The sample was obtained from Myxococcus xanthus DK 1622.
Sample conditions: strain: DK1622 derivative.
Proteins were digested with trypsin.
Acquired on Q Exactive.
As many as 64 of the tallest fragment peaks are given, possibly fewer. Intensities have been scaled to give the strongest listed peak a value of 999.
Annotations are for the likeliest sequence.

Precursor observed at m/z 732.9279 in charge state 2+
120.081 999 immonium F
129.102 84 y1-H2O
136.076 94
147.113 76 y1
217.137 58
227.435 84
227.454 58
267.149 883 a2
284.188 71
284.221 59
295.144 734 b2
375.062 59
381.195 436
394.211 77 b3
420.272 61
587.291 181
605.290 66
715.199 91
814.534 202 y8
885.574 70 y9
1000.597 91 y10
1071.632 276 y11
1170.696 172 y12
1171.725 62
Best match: FFVADAGTLLLAVK, probability 90%
Chemical formula: C71H113N15O18
Monoisotopic mass: 1463.8388 Da
Precursor error: +1.7 ppm
Matched intensity: 73%
Bonds covered: 6 of 13
Protein match: Lipoprotein (MXAN_5450, Q1D180)
Neutral mass: 1463.841 Da
Residues the ladder does not order: G7-V13